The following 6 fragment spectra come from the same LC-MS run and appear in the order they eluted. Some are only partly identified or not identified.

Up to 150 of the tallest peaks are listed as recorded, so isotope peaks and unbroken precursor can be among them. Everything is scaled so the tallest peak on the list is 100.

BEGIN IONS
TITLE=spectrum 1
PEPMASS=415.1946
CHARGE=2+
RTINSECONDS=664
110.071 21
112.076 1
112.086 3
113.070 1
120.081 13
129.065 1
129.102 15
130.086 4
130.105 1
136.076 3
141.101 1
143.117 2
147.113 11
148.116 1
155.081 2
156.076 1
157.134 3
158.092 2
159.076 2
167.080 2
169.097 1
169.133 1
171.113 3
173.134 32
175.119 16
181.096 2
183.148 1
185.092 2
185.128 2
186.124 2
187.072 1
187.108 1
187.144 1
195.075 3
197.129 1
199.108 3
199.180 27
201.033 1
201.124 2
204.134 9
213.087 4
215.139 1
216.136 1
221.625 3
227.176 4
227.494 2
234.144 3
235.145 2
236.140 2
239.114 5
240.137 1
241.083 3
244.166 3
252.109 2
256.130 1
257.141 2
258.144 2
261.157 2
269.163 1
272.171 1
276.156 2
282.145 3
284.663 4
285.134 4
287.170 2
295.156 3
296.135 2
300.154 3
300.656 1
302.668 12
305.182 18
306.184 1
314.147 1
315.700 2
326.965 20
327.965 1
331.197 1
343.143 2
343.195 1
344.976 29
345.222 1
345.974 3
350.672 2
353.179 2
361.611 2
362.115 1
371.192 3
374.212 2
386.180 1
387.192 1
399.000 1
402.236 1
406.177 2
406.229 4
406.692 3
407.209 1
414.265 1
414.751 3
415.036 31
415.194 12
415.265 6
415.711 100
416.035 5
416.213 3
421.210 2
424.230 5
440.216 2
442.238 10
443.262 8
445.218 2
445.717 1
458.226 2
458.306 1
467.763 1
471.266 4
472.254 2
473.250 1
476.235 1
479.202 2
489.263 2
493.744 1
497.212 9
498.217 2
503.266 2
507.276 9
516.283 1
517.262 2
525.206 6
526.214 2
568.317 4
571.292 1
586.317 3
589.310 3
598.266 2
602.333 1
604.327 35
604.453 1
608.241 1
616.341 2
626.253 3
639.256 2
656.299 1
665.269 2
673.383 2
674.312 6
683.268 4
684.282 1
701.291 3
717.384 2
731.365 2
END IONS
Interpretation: [Gln->pyro-Glu]-QEFHTGK
Confidence: very strong
Modified residues: cyclisation to pyroglutamate on the N-terminus
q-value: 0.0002
Peak assignments: 147.113 [y1] | 204.134 [y2] | 305.182 [y3] | 442.238 [y4] | 221.625 [y4(2+)] | 589.310 [y5] | 295.156 [y5(2+)] | 241.083 [b2] | 525.206 [b4] | 626.253 [b5] | 683.268 [b6] | 129.102 [y1-H2O] | 130.086 [y1-NH3] | 186.124 [y2-H2O] | 187.108 [y2-NH3] | 287.170 [y3-H2O] | 424.230 [y4-H2O] | 571.292 [y5-H2O] | 350.672 [y6-H2O(2+)] | 608.241 [b5-H2O] | 665.269 [b6-H2O] | 213.087 [a2] | 497.212 [a4] | 415.194 [precursor(2+)] | 296.135 [internal-HTG] | 386.180 [internal-FHT] | 110.071 [Imm-H] | 120.081 [Imm-F] | 130.105 [y1-H2O iso1] | 148.116 [y1 iso1] | 306.184 [y3 iso1] | 498.217 [a4 iso1] | 526.214 [b4 iso1]

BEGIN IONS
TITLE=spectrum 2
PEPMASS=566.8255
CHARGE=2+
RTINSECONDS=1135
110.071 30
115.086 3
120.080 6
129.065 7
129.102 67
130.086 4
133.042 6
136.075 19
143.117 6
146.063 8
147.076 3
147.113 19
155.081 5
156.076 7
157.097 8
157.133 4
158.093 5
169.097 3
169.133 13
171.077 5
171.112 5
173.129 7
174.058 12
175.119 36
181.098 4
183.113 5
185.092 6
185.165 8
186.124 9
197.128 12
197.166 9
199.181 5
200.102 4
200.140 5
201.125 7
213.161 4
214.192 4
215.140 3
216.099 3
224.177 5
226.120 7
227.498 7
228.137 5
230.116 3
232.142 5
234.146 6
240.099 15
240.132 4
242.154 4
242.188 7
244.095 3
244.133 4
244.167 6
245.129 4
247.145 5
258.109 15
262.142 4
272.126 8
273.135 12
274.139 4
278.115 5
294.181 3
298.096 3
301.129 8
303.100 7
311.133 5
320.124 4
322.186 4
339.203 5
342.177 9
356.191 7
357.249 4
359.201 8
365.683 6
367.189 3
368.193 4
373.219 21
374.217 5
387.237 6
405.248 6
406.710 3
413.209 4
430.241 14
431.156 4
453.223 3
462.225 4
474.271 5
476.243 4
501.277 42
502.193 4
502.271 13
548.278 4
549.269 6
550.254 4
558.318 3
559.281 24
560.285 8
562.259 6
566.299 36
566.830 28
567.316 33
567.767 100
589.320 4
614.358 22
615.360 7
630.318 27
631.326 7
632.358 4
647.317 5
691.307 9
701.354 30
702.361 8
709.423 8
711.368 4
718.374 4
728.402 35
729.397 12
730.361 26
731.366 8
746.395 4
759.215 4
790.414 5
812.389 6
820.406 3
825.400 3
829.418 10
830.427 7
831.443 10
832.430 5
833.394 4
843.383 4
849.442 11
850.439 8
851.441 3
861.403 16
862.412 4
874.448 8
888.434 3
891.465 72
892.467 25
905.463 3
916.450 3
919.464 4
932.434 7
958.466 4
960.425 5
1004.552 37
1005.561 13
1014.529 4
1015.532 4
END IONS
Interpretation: KLYNIAAPSR
Confidence: very strong
Modified residues: none
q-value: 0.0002
Peak assignments: 175.119 [y1] | 359.201 [y3] | 430.241 [y4] | 501.277 [y5] | 614.358 [y6] | 728.402 [y7] | 891.465 [y8] | 1004.552 [y9] | 242.188 [b2] | 405.248 [b3] | 158.093 [y1-NH3] | 342.177 [y3-NH3] | 413.209 [y4-NH3] | 711.368 [y7-NH3] | 356.191 [y7-NH3(2+)] | 874.448 [y8-NH3] | 224.177 [b2-H2O] | 387.237 [b3-H2O] | 502.271 [b4-NH3] | 214.192 [a2] | 558.318 [precursor-NH3(2+)] | 566.830 [precursor(2+)] | 240.132 [internal-AAP] | 136.075 [Imm-Y] | 615.360 [y6 iso1] | 892.467 [y8 iso1] | 1005.561 [y9 iso1]

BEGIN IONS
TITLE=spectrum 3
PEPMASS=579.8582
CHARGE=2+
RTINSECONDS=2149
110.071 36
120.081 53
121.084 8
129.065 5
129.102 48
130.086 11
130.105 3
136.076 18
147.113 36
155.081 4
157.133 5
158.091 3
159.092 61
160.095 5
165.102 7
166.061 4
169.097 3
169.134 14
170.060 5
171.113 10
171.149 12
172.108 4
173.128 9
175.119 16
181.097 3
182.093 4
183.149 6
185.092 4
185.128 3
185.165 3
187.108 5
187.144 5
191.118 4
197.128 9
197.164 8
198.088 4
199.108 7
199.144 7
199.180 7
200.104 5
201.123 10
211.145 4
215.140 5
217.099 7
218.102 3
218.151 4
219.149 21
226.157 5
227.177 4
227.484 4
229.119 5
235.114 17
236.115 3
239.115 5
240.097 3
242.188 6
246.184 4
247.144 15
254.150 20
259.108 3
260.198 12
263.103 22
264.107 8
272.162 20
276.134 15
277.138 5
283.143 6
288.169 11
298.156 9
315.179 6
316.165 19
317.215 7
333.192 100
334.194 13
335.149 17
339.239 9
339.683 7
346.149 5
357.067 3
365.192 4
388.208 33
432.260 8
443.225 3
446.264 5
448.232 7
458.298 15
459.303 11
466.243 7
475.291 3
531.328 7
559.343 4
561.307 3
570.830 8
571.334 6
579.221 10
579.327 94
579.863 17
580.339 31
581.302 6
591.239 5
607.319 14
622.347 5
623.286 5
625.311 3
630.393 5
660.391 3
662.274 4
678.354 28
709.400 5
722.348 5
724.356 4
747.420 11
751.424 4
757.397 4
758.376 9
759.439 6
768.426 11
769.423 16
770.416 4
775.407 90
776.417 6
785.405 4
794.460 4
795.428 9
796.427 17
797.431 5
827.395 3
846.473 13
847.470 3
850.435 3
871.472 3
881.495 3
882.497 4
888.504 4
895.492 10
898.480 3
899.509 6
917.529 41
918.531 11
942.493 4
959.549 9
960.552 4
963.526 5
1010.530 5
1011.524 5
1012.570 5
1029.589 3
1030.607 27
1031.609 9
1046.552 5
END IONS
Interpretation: KLGLSTLEGLK
Confidence: strong
Modified residues: none
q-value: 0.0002
Peak assignments: 147.113 [y1] | 260.198 [y2] | 317.215 [y3] | 446.264 [y4] | 559.343 [y5] | 660.391 [y6] | 747.420 [y7] | 917.529 [y9] | 1030.607 [y10] | 242.188 [b2] | 899.509 [b9] | 129.102 [y1-H2O] | 130.086 [y1-NH3] | 881.495 [b9-H2O] | 882.497 [b9-NH3] | 130.105 [y1-H2O iso1] | 918.531 [y9 iso1] | 1031.609 [y10 iso1]

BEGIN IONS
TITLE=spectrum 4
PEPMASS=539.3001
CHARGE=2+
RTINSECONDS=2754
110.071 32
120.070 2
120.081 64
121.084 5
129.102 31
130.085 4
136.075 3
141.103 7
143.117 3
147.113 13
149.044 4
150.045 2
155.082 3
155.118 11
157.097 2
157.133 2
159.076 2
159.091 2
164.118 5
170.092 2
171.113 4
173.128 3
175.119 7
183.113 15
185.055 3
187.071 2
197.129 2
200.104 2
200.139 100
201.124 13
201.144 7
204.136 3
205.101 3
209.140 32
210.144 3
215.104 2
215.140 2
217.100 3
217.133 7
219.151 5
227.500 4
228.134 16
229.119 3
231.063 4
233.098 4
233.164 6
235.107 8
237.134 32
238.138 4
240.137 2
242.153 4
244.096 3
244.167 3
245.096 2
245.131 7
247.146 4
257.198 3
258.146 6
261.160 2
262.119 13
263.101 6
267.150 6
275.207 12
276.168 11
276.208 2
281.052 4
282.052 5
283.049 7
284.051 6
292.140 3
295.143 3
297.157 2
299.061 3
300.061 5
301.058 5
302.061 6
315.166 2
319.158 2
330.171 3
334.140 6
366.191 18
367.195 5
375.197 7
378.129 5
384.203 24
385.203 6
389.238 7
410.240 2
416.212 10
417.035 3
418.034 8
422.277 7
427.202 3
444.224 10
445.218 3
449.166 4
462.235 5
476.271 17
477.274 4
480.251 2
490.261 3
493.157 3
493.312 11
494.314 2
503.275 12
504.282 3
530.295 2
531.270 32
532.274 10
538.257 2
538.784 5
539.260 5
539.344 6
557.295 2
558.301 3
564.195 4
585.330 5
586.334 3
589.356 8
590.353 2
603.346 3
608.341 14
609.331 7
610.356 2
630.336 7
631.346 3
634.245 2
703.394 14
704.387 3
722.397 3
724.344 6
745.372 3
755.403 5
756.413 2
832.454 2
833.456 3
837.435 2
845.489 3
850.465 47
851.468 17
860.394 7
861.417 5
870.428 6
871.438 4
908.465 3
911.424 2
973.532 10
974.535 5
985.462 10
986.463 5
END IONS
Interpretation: NIFNISLEK
Confidence: very strong
Modified residues: none
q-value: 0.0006
Peak assignments: 147.113 [y1] | 389.238 [y3] | 476.271 [y4] | 589.356 [y5] | 703.394 [y6] | 850.465 [y7] | 228.134 [b2] | 375.197 [b3] | 129.102 [y1-H2O] | 130.085 [y1-NH3] | 258.146 [y2-H2O] | 832.454 [y7-H2O] | 200.139 [a2] | 530.295 [precursor-H2O(2+)] | 297.157 [internal-NIS-H2O] | 315.166 [internal-NIS] | 462.235 [internal-FNIS] | 120.081 [Imm-F] | 121.084 [Imm-F iso1] | 201.144 [a2 iso1] | 477.274 [y4 iso1] | 851.468 [y7 iso1]

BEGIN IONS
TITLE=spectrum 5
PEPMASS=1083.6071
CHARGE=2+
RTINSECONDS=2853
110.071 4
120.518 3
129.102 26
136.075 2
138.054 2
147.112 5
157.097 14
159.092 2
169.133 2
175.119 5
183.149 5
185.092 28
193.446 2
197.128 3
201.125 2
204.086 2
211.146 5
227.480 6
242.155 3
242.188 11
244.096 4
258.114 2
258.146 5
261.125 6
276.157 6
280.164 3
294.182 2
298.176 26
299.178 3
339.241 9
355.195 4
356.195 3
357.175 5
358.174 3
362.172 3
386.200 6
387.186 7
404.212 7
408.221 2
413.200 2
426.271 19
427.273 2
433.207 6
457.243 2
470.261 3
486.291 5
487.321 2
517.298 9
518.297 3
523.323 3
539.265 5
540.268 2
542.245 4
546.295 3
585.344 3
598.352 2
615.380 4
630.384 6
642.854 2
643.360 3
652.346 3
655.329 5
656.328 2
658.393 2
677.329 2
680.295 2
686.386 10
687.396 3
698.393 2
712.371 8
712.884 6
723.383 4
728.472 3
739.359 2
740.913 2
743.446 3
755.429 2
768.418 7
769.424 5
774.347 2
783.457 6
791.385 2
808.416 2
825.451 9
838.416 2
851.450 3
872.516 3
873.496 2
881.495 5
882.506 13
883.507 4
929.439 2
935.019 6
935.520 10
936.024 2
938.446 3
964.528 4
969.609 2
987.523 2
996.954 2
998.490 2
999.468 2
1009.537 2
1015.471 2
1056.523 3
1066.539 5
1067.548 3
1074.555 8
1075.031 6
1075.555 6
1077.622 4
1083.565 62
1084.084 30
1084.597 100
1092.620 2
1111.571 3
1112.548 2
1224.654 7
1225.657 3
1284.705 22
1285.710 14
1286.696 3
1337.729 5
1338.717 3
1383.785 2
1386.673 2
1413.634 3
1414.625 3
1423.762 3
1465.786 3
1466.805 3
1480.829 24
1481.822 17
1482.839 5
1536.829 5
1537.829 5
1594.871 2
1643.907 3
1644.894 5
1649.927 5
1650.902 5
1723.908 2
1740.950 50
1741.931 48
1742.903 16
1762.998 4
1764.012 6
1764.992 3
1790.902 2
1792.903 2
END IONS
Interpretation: SPLKPYPVPISDEILIQEK
Confidence: very strong
Modified residues: none
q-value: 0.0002
Peak assignments: 147.112 [y1] | 276.157 [y2] | 404.212 [y3] | 517.298 [y4] | 630.384 [y5] | 872.516 [y7] | 987.523 [y8] | 1074.555 [y9] | 1284.705 [y11] | 642.854 [y11(2+)] | 1383.785 [y12] | 1480.829 [y13] | 740.913 [y13(2+)] | 1643.907 [y14] | 1740.950 [y15] | 935.019 [y16(2+)] | 185.092 [b2] | 298.176 [b3] | 426.271 [b4] | 523.323 [b5] | 686.386 [b6] | 882.506 [b8] | 1423.762 [b13] | 712.371 [b13(2+)] | 1536.829 [b14] | 1649.927 [b15] | 825.451 [b15(2+)] | 1762.998 [b16] | 129.102 [y1-H2O] | 258.146 [y2-H2O] | 386.200 [y3-H2O] | 387.186 [y3-NH3] | 1723.908 [y15-NH3] | 280.164 [b3-H2O] | 873.496 [b16-NH3(2+)] | 157.097 [a2] | 658.393 [a6] | 169.133 [internal-PV-CO] | 183.149 [internal-PL-CO] | 197.128 [internal-PV] | 201.125 [internal-IS] | 211.146 [internal-PL] | 242.188 [internal-LK] | 261.125 [internal-PY] | 294.182 [internal-PVP] | 339.241 [internal-PLK] | 358.174 [internal-PYP] | 413.200 [internal-PISD] | 457.243 [internal-PYPV] | 542.245 [internal-PISDE] | 655.329 [internal-PISDEI] | 136.075 [Imm-Y] | 299.178 [b3 iso1] | 427.273 [b4 iso1] | 518.297 [y4 iso1] | 643.360 [y11(2+) iso1] | 656.328 [internal-PISDEI iso1] | 883.507 [b8 iso1] | 935.520 [y16(2+) iso1] | 936.024 [y16(2+) iso2] | 1075.555 [y9 iso1] | 1285.710 [y11 iso1] | 1481.822 [y13 iso1] | 1537.829 [b14 iso1] | 1764.012 [b16 iso1]

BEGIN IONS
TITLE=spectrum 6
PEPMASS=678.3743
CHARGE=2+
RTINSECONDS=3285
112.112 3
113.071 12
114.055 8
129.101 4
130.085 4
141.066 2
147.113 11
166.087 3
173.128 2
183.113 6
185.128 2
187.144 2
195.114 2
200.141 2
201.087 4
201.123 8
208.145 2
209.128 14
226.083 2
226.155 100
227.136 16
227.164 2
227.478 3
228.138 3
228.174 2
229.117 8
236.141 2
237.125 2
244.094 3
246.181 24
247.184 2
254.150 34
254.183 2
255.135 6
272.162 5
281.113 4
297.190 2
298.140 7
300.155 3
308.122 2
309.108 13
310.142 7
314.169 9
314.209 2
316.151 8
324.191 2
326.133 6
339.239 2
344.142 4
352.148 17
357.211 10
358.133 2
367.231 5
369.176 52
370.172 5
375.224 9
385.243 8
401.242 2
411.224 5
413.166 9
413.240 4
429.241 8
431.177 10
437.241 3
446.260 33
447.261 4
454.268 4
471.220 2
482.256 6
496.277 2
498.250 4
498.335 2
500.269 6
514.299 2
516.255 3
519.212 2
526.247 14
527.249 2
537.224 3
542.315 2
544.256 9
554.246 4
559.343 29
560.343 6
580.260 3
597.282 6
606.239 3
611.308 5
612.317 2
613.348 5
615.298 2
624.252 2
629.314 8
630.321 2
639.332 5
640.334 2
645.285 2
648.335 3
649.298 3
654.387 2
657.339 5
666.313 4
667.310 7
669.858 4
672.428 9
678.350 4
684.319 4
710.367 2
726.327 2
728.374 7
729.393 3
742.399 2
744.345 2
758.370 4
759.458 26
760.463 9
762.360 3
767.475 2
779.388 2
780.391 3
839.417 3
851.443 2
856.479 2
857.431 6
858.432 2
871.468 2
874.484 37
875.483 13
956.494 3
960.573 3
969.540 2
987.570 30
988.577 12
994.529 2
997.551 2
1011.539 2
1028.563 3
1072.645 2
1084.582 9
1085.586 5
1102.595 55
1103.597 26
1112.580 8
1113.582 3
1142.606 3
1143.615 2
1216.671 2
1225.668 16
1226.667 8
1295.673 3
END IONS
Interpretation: PKDLDDLEALVK
Confidence: moderate
Peak assignments: 147.113 [y1] | 246.181 [y2] | 559.343 [y5] | 672.428 [y6] | 226.155 [b2] | 454.268 [b4] | 684.319 [b6] | 129.101 [y1-H2O] | 130.085 [y1-NH3] | 542.315 [y5-NH3] | 997.551 [y9-H2O] | 1112.580 [y10-H2O] | 208.145 [b2-H2O] | 209.128 [b2-NH3] | 437.241 [b4-NH3] | 666.313 [b6-H2O] | 779.388 [b7-H2O] | 669.858 [precursor-NH3(2+)] | 314.169 [internal-LEA] | 357.211 [internal-KDL] | 413.240 [internal-EALV] | 247.184 [y2 iso1] | 560.343 [y5 iso1] | 1113.582 [y10-H2O iso1]

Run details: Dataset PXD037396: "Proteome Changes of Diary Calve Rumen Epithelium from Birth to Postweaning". Sample organism: Bos taurus. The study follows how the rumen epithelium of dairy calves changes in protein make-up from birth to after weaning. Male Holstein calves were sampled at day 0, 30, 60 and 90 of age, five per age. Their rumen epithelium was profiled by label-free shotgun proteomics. Recorded for this sample: strain: Holstein; material: rumen epithelium. Protease for the digest: trypsin. The mass spectrometer used was Q Exactive HF, with HCD as the fragmentation method.